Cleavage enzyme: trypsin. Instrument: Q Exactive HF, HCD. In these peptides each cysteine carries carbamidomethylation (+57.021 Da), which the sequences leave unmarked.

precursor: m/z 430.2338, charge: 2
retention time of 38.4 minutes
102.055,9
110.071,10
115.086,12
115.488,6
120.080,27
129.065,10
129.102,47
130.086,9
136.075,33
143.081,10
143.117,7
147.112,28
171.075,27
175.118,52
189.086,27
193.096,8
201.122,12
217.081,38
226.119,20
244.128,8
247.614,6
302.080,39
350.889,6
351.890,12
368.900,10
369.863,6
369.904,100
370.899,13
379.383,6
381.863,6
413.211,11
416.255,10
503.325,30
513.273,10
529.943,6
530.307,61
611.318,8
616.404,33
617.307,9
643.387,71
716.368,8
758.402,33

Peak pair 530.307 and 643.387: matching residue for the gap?
Delta = 113.080; match: leucine or isoleucine (L/I) (residue mass 113.084).

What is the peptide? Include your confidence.
TDLNQIR
P(correct): 0.99

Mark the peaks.
175.12 y1, 189.09 a2, 217.08 b2, 416.26 y3, 513.27 y4-NH3, 530.31 y4, 643.39 y5, 758.40 y6

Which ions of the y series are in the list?
y1, y3, y4, y5 and y6.

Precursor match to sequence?
The error is -3.4 ppm, given a calculated m/z of 430.2352.

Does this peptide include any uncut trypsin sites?
No missed cleavages.

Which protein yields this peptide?
Amino acid ABC transporter ATP-binding protein (BSQ49_01035, A0A3S6QLX0, Liquorilactobacillus hordei), residues 72 to 78.